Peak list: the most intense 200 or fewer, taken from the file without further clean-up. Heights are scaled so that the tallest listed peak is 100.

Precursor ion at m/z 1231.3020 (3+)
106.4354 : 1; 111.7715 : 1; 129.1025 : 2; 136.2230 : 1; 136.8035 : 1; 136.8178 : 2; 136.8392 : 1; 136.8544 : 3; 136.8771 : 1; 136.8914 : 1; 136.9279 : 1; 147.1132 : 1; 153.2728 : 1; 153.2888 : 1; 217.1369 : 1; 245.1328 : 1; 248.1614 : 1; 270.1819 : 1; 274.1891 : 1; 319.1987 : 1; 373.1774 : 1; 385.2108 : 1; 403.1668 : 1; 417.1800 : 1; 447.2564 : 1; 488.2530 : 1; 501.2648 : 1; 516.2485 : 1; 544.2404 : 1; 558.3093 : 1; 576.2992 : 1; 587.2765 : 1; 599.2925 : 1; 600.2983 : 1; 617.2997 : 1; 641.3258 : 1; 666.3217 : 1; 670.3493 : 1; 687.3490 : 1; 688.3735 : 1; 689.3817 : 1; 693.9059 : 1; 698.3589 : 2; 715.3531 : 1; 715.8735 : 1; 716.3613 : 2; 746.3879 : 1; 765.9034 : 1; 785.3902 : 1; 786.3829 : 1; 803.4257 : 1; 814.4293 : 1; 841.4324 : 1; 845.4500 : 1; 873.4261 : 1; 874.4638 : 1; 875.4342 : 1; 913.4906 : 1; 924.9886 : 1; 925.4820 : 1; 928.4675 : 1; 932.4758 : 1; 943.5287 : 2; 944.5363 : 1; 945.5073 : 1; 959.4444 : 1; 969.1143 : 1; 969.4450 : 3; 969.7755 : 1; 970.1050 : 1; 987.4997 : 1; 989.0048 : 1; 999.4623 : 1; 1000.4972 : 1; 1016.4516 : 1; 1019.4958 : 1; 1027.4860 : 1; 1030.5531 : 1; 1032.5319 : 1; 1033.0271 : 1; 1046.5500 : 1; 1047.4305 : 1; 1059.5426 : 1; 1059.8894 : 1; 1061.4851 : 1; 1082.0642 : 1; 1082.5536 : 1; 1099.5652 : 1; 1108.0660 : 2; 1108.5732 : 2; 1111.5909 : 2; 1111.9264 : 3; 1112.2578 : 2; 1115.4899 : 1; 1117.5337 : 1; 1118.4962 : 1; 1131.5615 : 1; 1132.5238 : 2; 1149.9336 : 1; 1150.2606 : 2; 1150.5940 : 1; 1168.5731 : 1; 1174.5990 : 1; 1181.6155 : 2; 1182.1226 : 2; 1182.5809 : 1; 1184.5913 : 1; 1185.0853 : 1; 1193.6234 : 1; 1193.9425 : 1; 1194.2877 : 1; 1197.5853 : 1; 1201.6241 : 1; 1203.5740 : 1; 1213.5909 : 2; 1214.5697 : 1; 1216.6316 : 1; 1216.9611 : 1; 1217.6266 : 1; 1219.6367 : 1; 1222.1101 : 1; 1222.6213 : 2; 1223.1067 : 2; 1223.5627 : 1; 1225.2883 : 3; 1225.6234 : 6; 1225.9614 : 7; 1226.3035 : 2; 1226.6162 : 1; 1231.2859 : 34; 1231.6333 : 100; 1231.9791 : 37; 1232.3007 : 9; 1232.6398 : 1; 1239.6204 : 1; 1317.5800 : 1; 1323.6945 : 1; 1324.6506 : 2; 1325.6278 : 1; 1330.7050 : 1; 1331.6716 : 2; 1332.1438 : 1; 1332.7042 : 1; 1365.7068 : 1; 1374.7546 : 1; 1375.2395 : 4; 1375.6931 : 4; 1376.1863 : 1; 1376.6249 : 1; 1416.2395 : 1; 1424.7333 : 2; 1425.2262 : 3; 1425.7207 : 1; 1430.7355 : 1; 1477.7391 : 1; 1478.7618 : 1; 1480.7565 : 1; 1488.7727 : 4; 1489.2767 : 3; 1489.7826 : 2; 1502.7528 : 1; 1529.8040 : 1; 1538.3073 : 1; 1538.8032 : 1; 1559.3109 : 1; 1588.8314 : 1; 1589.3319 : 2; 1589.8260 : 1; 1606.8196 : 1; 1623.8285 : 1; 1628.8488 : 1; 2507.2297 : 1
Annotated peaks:
mz,ion
147.1132,y1
248.1614,y2
319.1987,y3
447.2564,y4
576.2992,y5
803.4257,y7
874.4638,y8
945.5073,y9
1046.5500,y10
1174.5990,y11
1330.7050,y13
1477.7391,y14
1606.8196,y15
924.9886,y17^2
989.0048,y19^2
1032.5319,y20^2
1082.0642,y21^2
1424.7333,y28^2
1488.7727,y29^2
1538.3073,y30^2
1588.8314,y31^2
1111.5909,y33^3
1149.9336,y34^3
245.1328,b2
417.1800,b4
516.2485,b5
617.2997,b6
716.3613,b7
943.5287,b9
1030.5531,b10
1216.6316,b12
1331.6716,b13
666.3217,b13^2
1430.7355,b14
715.8735,b14^2
1529.8040,b15
1628.8488,b16
1108.0660,b22^2
1181.6155,b23^2
1323.6945,b26^2
129.1025,y1-H2O
928.4675,y9-NH3
1416.2395,y28-NH3^2
599.2925,b6-H2O
698.3589,b7-H2O
913.4906,b19-H2O^2
1099.5652,b22-NH3^2
1222.1101,b24-H2O^2
1365.7068,b27-NH3^2
217.1369,a2
488.2530,a5
688.3735,a7
1225.2883,precursor-H2O^3
403.1668,int. MDGV
600.2983,b6-H2O isotope
925.4820,y17^2 isotope
944.5363,b9 isotope
1033.0271,y20^2 isotope
1108.5732,b22^2 isotope
1111.9264,y33^3 isotope
1112.2578,y33^3 2nd isotope
1150.2606,y34^3 isotope
1150.5940,y34^3 2nd isotope
1182.1226,b23^2 isotope
1217.6266,b12 isotope
1222.6213,b24-H2O^2 isotope
1225.6234,precursor-H2O^3 isotope
1225.9614,precursor-H2O^3 2nd isotope
1226.3035,precursor-H2O^3 3rd isotope
1425.2262,y28^2 isotope
1425.7207,y28^2 2nd isotope
1489.2767,y29^2 isotope
1489.7826,y29^2 2nd isotope
1538.8032,y30^2 isotope
1589.3319,y31^2 isotope
1589.8260,y31^2 2nd isotope
Best hit: IMDGVTVKVSGEDVVVSGANKEFVGQTAANIEQATK (very strong)
Modified residues: none | Chemical formula: C158H263N43O56S | Calculated mass: 3690.8775 Da | Precursor mass error: +1.8 ppm | Bonds covered: 29 of 35 | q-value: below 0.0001 | From protein: Large ribosomal subunit protein uL6 (rpl6, Q6LXD7) | Residues: 124-159 | Organism: Methanococcus maripaludis | Observed mass: 3690.884 Da

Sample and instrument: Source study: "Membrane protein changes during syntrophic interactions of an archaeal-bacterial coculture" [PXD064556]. Organisms in this study: Nitratidesulfovibrio vulgaris str. Hildenborough and Methanococcus maripaludis S2. Digestion was done with trypsin. Mass spectrometer Orbitrap Exploris 480, fragmentation HCD.